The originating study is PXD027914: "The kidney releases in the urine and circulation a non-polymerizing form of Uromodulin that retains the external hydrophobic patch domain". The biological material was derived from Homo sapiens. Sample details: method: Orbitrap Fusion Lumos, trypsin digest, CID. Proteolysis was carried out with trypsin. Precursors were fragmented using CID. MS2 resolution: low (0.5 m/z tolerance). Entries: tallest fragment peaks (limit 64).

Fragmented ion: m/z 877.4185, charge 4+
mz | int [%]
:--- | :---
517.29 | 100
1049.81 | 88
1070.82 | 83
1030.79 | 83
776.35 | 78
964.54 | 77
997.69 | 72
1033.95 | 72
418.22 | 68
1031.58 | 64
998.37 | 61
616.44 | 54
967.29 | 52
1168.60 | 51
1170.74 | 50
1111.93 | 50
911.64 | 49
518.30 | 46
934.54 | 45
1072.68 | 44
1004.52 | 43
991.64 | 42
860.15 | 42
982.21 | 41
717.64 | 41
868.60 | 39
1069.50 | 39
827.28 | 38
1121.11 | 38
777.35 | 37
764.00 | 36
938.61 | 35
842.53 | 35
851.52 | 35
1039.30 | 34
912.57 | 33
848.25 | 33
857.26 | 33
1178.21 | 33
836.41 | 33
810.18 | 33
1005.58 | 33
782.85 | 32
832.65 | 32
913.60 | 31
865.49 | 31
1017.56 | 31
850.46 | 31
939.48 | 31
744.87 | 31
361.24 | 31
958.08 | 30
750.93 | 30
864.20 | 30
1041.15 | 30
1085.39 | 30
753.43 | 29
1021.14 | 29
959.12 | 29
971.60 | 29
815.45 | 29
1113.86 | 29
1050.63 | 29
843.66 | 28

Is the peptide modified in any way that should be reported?
Yes, list carbamidomethylation on C6, carbamidomethylation on C19 and carbamidomethylation on C24.

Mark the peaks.
y3 = 361.24 | y4 = 418.22 | y5 = 517.29 | y6 = 616.44 | y7 = 776.35 | y9 = 1004.52 | y17^2+ = 1021.14 | b18^2+ = 1041.15 | b19^2+ = 1121.11 | b20^2+ = 1170.74 | y5 isotope = 518.30 | y7 isotope = 777.35 | y9 isotope = 1005.58

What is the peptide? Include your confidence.
1. GPFAVC(+57.02)HDTLDPRPFLEQC(+57.02)VYDLC(+57.02)VVGGER, very strong

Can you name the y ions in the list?
y3, y4, y5, y6, y7, y9 and y17.